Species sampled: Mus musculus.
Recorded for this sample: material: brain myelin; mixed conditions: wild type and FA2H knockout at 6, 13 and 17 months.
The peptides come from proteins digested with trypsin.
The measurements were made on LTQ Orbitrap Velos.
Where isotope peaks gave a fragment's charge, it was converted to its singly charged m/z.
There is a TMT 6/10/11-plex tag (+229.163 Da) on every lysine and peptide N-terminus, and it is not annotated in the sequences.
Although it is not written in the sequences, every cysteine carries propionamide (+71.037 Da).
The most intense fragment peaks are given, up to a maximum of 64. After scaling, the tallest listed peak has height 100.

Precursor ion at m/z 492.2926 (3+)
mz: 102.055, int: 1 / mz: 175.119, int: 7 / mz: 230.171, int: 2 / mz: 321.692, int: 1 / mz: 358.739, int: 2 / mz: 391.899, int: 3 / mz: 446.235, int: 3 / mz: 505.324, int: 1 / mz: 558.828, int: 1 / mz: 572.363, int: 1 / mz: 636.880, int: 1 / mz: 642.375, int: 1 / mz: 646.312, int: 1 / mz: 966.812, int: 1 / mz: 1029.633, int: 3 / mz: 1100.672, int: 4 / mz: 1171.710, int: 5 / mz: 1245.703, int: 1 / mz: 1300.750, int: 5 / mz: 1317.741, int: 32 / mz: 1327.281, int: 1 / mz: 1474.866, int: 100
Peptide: EKLAEAAER
Certainty: 99%
Other candidates: nothing close
Mods: only the fixed ones; Formula: C58[13C]8H113N15[15N]2O20; Monoisotopic mass: 1473.8557 Da; Intensity explained: 75%; Bond coverage: 7 of 8; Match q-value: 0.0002; From protein: Small VCP/p97-interacting protein (Svip, Q3UZP4); Location: 23-31; Species: Mus musculus; Precursor neutral mass: 1473.856 Da
Peaks accounted for:
mz: 102.055, int: 1 [imm(E)] / mz: 175.119, int: 7 [y1] / mz: 230.171, int: 2 [intact tag] / mz: 321.692, int: 1 [?] / mz: 358.739, int: 2 [b2++] / mz: 391.899, int: 3 [?] / mz: 446.235, int: 3 [y4] / mz: 505.324, int: 1 [?] / mz: 558.828, int: 1 [y8++] / mz: 572.363, int: 1 [?] / mz: 636.880, int: 1 [?] / mz: 642.375, int: 1 [?] / mz: 646.312, int: 1 [y6] / mz: 966.812, int: 1 [?] / mz: 1029.633, int: 3 [b5] / mz: 1100.672, int: 4 [b6] / mz: 1171.710, int: 5 [b7] / mz: 1245.703, int: 1 [?] / mz: 1300.750, int: 5 [b8] / mz: 1317.741, int: 32 [?] / mz: 1327.281, int: 1 [?] / mz: 1474.866, int: 100 [parent]